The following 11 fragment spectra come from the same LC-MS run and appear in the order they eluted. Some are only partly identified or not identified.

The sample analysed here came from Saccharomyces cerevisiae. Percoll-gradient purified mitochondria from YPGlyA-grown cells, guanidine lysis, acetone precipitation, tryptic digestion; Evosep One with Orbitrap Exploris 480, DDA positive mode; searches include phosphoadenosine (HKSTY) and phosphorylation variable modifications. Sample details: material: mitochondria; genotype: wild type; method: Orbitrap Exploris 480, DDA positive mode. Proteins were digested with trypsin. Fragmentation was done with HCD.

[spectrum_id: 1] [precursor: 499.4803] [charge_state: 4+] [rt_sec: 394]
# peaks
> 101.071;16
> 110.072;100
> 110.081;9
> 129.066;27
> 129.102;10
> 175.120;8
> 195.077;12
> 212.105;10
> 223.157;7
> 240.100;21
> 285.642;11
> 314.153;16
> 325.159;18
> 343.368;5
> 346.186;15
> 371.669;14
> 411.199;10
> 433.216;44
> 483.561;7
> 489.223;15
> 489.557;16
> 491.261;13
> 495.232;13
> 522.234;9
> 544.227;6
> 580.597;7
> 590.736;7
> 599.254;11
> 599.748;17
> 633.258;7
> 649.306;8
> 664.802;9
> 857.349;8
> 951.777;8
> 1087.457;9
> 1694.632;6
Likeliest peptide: QQSSVHLQETDDGHSGNR
Assignment confidence: 99%
PTMs: none
Explained intensity: 74%
Bond coverage: 11 of 17
Ion assignments: 175.120 y1; 346.186 y3; 433.216 y4; 285.642 y5 2+; 314.153 y6 2+; 371.669 y7 2+; 857.349 y8; 1087.457 y10; 544.227 y10 2+; 664.802 y12 2+; 489.223 y13 3+; 522.234 y14 3+; 599.254 y11-H2O 2+; 599.748 y11-NH3 2+; 240.100 b2-NH3; 649.306 b6-H2O; 325.159 b6-H2O 2+; 101.071 a1; 495.232 parent-NH3 4+; 411.199 int SSVH; 110.072 immonium H; 489.557 y13 3+ 13C

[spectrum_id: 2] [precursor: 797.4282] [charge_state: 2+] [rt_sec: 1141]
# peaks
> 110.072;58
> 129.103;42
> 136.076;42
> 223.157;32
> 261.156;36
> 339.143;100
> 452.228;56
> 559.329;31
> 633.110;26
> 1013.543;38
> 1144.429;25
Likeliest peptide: NSHIKPELDALNNK isolated at M+1
Assignment confidence: 90%
PTMs: none
Explained intensity: 74%
Bond coverage: 5 of 13
Ion assignments: 261.156 y2; 559.329 y5; 1013.543 y9; 339.143 b3; 452.228 b4; 129.103 y1-H2O; 110.072 immonium H

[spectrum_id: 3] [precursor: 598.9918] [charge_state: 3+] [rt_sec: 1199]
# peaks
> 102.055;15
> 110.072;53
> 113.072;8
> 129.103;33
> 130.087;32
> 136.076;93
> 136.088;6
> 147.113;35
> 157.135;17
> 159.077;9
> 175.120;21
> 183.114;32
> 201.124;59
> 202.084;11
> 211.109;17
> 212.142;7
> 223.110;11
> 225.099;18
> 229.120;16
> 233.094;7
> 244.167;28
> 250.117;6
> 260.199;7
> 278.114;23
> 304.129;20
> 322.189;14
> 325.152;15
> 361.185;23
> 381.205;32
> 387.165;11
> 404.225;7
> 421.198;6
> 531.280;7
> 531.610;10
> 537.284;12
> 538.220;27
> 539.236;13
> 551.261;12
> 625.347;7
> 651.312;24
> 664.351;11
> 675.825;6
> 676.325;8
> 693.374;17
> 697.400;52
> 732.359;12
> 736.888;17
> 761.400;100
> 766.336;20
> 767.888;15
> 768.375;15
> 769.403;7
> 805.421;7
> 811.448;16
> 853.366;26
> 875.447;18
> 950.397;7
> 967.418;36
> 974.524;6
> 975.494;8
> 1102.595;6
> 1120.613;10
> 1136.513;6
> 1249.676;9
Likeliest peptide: AIHSHGAPFRPEYALK isolated at M+1
Assignment confidence: 90%
PTMs: none
Explained intensity: 32%
Bond coverage: 7 of 15
Ion assignments: 147.113 y1; 260.199 y2; 1120.613 y9; 693.374 y12 2+; 736.888 y13 2+; 805.421 y14 2+; 537.284 y14 3+; 322.189 b3; 732.359 b13 2+; 767.888 b14 2+; 129.103 y1-H2O; 130.087 y1-NH3; 1102.595 y9-H2O; 157.135 a2; 102.055 immonium E; 110.072 immonium H; 136.076 immonium Y

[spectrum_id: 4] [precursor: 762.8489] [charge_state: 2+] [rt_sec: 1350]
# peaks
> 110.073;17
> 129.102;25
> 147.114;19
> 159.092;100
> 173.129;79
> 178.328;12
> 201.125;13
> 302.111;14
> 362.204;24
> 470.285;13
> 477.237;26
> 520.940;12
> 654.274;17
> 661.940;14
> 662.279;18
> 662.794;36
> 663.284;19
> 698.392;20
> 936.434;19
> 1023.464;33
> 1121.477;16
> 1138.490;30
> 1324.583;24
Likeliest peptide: SLWDSSEKDN[Deamidated]SQK
Assignment confidence: 98%
PTMs: deamidation on N10
Explained intensity: 77%
Bond coverage: 7 of 12
Ion assignments: 147.114 y1; 362.204 y3; 477.237 y4; 936.434 y8; 1023.464 y9; 1138.490 y10; 1324.583 y11; 662.794 y11 2+; 201.125 b2; 129.102 y1-H2O; 1121.477 y10-NH3; 654.274 y11-NH3 2+; 173.129 a2; 159.092 immonium W

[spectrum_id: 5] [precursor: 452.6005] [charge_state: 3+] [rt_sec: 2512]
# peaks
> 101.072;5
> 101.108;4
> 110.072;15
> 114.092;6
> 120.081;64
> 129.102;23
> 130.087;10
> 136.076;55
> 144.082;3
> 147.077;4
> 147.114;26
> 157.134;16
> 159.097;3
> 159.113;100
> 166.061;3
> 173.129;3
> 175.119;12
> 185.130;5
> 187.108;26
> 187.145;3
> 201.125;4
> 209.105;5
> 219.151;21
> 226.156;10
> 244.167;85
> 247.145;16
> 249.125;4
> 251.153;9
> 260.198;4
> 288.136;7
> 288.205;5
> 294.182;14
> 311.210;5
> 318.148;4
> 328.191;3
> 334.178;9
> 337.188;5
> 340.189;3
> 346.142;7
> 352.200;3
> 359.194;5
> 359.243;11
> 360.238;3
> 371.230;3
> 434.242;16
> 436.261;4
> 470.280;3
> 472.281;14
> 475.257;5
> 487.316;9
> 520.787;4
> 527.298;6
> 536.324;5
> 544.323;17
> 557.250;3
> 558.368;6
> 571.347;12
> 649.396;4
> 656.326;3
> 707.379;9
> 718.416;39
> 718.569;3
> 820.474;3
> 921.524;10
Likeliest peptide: ALLHTLYGQALR
Assignment confidence: 98%
PTMs: none
Explained intensity: 23%
Bond coverage: 7 of 11
Ion assignments: 175.119 y1; 288.205 y2; 359.243 y3; 544.323 y5; 820.474 y7; 921.524 y8; 185.130 b2; 536.324 b5; 470.280 y4-NH3; 527.298 y5-NH3; 520.787 y9-H2O 2+; 157.134 a2; 334.178 int LYG; 352.200 int LHT; 101.072 immonium Q; 110.072 immonium H; 136.076 immonium Y

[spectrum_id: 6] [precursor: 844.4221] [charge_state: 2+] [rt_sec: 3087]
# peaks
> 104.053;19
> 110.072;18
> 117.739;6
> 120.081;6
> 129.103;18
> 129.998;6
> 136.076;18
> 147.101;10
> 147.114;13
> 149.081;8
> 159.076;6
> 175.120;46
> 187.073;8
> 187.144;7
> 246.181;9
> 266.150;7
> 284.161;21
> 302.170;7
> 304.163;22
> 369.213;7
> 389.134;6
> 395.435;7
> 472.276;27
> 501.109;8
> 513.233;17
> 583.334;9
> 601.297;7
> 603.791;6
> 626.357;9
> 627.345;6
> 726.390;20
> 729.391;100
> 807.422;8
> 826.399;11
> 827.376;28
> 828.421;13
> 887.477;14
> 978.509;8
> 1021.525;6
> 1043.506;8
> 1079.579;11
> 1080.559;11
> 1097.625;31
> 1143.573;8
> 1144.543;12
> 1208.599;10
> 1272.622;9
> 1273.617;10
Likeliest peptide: DAMN[Deamidated]GTPLSTNIPEVK
Assignment confidence: 75%
Runners-up: DAMNGTPLSTNIPEVK isolated at M+1 (confidence 10%)
Either deamidation, or the instrument picked a heavier isotope.
Ion assignments for the leading candidate: 147.114 y1; 246.181 y2; 472.276 y4; 887.477 y8; 1097.625 y10; 187.073 b2; 129.103 y1-H2O; 159.076 a2; 104.053 immonium M

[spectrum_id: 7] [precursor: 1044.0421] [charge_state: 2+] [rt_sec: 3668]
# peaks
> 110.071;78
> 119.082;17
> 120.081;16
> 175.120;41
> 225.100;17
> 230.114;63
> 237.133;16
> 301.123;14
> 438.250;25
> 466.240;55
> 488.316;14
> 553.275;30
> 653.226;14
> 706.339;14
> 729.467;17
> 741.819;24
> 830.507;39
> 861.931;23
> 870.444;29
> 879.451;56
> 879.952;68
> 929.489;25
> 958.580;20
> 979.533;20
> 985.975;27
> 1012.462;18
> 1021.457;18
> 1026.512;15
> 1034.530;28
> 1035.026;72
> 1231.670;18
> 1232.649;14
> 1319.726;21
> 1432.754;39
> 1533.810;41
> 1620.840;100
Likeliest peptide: TQVHSTNSSWQTLQSILR isolated at M+1
Assignment confidence: 99%
PTMs: none
Explained intensity: 74%
Bond coverage: 11 of 17
Ion assignments: 175.120 y1; 488.316 y4; 729.467 y6; 830.507 y7; 958.580 y8; 1231.670 y10; 1432.754 y12; 1533.810 y13; 1620.840 y14; 879.451 y15 2+; 230.114 b2; 466.240 b4; 553.275 b5; 870.444 y15-H2O 2+; 438.250 a4; 1034.530 parent-H2O 2+; 1035.026 parent-NH3 2+; 225.100 int HS; 110.071 immonium H; 879.952 y15 2+ 13C

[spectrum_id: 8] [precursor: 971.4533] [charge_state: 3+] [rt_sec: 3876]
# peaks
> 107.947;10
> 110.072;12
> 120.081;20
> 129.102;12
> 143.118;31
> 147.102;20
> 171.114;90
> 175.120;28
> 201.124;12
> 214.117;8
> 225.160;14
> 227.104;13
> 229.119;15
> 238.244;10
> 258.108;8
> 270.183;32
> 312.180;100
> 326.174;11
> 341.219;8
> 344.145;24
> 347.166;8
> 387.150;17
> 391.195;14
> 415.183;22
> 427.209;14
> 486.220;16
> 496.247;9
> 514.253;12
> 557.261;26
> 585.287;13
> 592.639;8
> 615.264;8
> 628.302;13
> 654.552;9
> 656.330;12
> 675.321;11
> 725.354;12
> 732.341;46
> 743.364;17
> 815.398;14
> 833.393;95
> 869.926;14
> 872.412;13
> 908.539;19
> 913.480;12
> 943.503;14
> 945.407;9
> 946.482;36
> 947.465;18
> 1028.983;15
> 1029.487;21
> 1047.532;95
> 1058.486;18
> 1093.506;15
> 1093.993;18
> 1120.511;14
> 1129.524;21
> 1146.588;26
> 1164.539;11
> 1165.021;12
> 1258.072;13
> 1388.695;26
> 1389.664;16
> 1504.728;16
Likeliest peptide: VAVEDAAAEN[Deamidated]GFSFDNQVTITGTFDHR
Assignment confidence: 55%
Runners-up: VAVEDAAAENGFSFDN[Deamidated]QVTITGTFDHR (confidence 35%)
Too few site-determining ions to place the modification firmly.
Ion assignments for the leading candidate: 175.120 y1; 312.180 y2; 427.209 y3; 675.321 y5; 732.341 y6; 833.393 y7; 946.482 y8; 1047.532 y9; 1146.588 y10; 1388.695 y12; 1028.983 y18 2+; 1093.506 y19 2+; 1164.539 y21 2+; 171.114 b2; 270.183 b3; 514.253 b5; 585.287 b6; 656.330 b7; 557.261 y4-NH3; 815.398 y7-H2O; 743.364 y13-H2O 2+; 1120.511 y20-NH3 2+; 496.247 b5-H2O; 143.118 a2; 201.124 int VT; 229.119 int VE; 258.108 int DAA; 344.145 int VED; 387.150 int EDAA; 415.183 int AVED; 110.072 immonium H; 120.081 immonium F; 1029.487 y18 2+ 13C

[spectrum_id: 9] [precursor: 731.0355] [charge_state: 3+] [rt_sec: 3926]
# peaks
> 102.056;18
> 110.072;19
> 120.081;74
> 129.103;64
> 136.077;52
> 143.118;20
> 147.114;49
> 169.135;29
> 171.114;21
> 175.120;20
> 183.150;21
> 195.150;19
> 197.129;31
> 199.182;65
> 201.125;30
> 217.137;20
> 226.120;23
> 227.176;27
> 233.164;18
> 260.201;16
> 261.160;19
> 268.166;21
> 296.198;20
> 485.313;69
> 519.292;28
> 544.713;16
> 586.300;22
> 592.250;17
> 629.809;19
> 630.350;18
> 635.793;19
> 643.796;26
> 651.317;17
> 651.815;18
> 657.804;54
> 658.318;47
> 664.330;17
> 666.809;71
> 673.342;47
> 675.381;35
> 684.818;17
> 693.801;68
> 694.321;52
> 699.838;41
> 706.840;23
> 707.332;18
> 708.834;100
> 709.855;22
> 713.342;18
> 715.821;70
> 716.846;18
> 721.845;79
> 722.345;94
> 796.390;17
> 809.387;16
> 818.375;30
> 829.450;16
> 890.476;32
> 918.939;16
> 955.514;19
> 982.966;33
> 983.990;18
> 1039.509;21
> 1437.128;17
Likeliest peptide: ILSLEPLNIETENSDPQLK and a calcium ion in place of two protons (+37.947 Da), position not fixed by the fragments
Assignment confidence: 40%
Ion assignments: 147.114 y1; 260.201 y2; 485.313 y4; 982.966 y17 2+; 1039.509 y18 2+; 227.176 b2; 129.103 y1-H2O; 809.387 y14-H2O 2+; 296.198 b3-H2O; 199.182 a2; 102.056 immonium E

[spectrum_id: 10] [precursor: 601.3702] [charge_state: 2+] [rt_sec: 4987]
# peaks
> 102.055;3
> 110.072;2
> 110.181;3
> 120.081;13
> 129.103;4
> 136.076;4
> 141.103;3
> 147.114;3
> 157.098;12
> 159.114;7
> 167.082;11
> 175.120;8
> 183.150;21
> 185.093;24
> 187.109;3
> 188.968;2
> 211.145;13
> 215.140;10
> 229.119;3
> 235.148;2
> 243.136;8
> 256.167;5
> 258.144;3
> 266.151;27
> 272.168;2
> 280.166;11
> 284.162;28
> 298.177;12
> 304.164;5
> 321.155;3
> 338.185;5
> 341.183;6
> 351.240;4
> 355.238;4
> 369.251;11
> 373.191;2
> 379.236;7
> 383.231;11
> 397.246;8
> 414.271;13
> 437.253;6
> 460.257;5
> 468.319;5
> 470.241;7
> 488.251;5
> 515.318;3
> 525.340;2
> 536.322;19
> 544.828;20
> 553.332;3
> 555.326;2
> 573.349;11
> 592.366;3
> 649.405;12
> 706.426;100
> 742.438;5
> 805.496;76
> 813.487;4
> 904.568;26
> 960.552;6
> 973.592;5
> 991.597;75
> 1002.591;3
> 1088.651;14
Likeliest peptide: LPSVVGIVVYR
Assignment confidence: 99%
PTMs: none
Explained intensity: 80%
Bond coverage: 10 of 10
Ion assignments: 175.120 y1; 338.185 y2; 437.253 y3; 536.322 y4; 649.405 y5; 706.426 y6; 805.496 y7; 904.568 y8; 991.597 y9; 1088.651 y10; 544.828 y10 2+; 211.145 b2; 298.177 b3; 397.246 b4; 553.332 b6; 321.155 y2-NH3; 973.592 y9-H2O; 280.166 b3-H2O; 379.236 b4-H2O; 183.150 a2; 369.251 a4; 525.340 a6; 592.366 parent-H2O 2+; 129.103 int VG-CO; 157.098 int VG; 159.114 int SV-CO; 167.082 int PS-H2O; 185.093 int PS; 187.109 int SV; 256.167 int VVG; 266.151 int PSV-H2O; 284.162 int PSV; 383.231 int PSVV; 136.076 immonium Y

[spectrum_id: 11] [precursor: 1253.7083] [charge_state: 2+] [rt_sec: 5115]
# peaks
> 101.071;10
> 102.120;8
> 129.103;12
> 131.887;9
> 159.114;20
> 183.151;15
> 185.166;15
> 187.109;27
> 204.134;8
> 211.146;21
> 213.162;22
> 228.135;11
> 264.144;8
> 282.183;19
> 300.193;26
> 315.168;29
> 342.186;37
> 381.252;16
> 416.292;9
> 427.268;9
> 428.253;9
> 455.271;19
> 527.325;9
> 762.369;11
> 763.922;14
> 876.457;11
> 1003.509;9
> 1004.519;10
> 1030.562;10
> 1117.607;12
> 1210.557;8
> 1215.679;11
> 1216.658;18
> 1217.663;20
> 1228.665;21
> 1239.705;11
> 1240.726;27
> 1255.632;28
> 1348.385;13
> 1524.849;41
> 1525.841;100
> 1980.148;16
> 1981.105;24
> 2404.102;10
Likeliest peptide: LVSVQPIMIPGMPLEHLQLVYK isolated at M+1
Assignment confidence: 60%
Ion assignments: 1239.705 y10; 1524.849 y13; 213.162 b2; 300.193 b3; 527.325 b5; 129.103 y1-H2O; 876.457 y15-NH3 2+; 282.183 b3-H2O; 381.252 b4-H2O; 185.166 a2; 315.168 int SVQ; 342.186 int PIM; 455.271 int PIMI; 101.071 immonium Q; 1525.841 y13 13C